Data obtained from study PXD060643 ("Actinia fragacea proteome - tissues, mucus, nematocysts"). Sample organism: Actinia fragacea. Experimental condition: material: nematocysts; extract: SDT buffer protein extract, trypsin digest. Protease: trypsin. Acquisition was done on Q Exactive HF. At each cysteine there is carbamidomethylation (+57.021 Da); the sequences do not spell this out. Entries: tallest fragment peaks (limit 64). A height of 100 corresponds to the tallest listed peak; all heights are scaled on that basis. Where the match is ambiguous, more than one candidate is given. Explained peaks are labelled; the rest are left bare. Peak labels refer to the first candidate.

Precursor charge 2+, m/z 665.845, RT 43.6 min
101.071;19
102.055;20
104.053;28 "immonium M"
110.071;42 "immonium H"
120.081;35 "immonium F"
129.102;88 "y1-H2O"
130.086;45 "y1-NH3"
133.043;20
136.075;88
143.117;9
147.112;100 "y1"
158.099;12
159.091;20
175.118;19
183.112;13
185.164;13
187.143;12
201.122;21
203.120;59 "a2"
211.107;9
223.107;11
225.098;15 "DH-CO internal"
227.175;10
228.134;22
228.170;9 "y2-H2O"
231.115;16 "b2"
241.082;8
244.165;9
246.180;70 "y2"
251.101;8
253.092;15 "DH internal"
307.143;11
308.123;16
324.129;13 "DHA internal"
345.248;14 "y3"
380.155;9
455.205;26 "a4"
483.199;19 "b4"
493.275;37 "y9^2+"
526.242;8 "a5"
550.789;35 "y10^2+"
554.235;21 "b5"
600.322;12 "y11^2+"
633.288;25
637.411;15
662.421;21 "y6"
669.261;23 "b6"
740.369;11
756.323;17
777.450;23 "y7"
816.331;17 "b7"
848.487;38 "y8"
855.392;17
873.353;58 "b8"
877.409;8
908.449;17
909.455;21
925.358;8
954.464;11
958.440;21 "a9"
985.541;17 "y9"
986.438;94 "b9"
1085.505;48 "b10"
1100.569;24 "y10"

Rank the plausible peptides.
MVDHADFGLVVK
Confidence: 99%

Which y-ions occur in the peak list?
y1, y2, y3, y6, y7, y8, y9, y10 and y11.

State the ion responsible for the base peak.
m/z 147.112 is identified as y1, representing the last residue (K), charge 1+.

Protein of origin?
Mucin-5AC-like (LOC116293413, A0A6P8HLS4, Actinia tenebrosa), residues 1419 to 1430.